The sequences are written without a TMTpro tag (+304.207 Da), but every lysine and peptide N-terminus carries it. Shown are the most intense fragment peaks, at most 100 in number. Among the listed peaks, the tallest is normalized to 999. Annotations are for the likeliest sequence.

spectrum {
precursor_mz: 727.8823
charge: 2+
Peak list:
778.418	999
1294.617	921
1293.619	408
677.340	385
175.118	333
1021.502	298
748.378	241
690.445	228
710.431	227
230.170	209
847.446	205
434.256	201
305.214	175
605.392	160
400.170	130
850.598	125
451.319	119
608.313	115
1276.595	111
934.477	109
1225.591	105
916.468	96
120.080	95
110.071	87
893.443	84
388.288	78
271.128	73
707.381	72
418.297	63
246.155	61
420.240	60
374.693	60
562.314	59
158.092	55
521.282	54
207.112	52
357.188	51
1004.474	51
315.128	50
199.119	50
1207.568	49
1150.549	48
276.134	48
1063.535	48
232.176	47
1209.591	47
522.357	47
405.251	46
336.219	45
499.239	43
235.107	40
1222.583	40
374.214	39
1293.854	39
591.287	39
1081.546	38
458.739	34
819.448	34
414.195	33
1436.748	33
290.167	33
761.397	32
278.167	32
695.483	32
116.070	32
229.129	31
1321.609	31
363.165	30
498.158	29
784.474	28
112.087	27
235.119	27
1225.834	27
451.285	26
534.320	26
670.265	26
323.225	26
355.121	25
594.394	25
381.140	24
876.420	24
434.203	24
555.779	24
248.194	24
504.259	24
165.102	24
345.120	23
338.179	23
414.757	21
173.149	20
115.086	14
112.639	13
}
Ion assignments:
y7	778.418
b3	677.340
y1	175.118
y9	1021.502
b4	748.378
b5	847.446
b1	434.256
whole tag	305.214
y5	608.313
b6	934.477
b6-H2O	916.468
F immonium	120.080
y8	893.443
y6	707.381
y2	246.155
b2	562.314
y1-NH3	158.092
y4	521.282
internal-SF-CO	207.112
y3-NH3	357.188
y9-NH3	1004.474
internal-QDA	315.128
internal-FQ	276.134
b7-H2O	1063.535
internal-SF	235.107
y3	374.214
y5-NH3	591.287
b7	1081.546
a5	819.448
internal-QDAV	414.195
y7-NH3	761.397
y2-NH3	229.129
internal-SFQ	363.165
R-NH3 immonium	112.087
a2	534.320
y8-NH3	876.420
internal-SFQA	434.203
y4-NH3	504.259
ID: EQDAVSFQAR - secure
Formula: C56[13C]7H100N16[15N]2O21; Monoisotopic mass: 1453.7486 Da; Bond coverage: 9 of 9; Taxon: Mus musculus; Order not fixed by the main ion series: none

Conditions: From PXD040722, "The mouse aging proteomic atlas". Derived from Mus musculus. Digestion of the proteins employed trypsin. Run on Orbitrap Fusion Lumos.